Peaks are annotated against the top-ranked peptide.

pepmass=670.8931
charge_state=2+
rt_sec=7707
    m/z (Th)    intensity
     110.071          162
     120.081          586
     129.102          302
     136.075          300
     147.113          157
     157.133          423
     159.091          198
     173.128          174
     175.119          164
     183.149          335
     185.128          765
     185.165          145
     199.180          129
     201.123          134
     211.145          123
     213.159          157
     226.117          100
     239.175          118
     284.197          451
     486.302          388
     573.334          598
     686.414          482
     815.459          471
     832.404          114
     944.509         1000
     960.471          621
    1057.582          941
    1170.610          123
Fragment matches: 175.119 y1 +R | 486.302 y4 +PTL | 573.334 y5 +S | 686.414 y6 +L | 815.459 y7 +E | 944.509 y8 +E | 1057.582 y9 +L | 185.128 b2 +AL | 284.197 b3 +V | 157.133 a2 | 173.128 internal LS-CO | 185.165 internal LV-CO | 201.123 internal LS | 213.159 internal LV
Leading candidate: ALVLEELSPTLR
Probability: 99%
Runners-up: n/a
Mods: none | Elemental formula: C60H105N15O19 | Mass error: +0.4 ppm | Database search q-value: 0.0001

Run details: The digestion used trypsin. These spectra were measured on Q Exactive Plus.